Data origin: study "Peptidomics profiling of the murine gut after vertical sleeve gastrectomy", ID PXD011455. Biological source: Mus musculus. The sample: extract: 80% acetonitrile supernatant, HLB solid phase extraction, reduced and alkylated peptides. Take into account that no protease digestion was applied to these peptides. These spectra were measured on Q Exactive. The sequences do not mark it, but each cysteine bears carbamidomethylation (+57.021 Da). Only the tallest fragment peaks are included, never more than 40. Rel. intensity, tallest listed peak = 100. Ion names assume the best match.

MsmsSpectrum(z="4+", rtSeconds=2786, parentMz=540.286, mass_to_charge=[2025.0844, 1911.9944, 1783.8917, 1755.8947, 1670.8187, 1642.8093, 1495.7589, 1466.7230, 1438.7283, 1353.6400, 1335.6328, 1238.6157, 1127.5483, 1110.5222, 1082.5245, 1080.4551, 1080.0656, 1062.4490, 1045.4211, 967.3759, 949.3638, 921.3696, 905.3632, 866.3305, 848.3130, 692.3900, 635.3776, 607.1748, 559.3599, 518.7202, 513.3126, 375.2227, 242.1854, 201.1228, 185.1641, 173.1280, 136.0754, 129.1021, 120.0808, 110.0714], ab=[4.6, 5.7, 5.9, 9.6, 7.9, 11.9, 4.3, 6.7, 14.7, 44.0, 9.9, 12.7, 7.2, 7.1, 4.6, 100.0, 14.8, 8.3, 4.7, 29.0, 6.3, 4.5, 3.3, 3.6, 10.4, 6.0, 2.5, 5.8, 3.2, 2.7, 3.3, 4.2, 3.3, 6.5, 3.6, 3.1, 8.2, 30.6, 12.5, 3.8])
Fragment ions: 375.22: y3 +KLD, 635.38: y5 +FI, 692.39: y6 +G, 1110.52: b8, 1238.62: b9 +K, 1353.64: b10 +D, 1466.72: b11 +I, 1670.82: b13 +GF, 1783.89: b14 +I, 1911.99: b15 +K, 2025.08: b16 +L, 1335.63: b10-H2O, 1082.52: a8, 1438.73: a11, 1755.89: a14, 120.08: Imm-F, 136.08: Imm-Y
Match: RQCFRQYAKDIGFIKLD
P(correct): 0.99
Mods: only the fixed ones
Theoretical neutral mass: 2157.1153 Da
Bonds covered: 9 of 16
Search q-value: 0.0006
Protein: Small ribosomal subunit protein uS14 (Rps29, P62274)
Organism: Mus musculus
Neutral mass: 2157.115 Da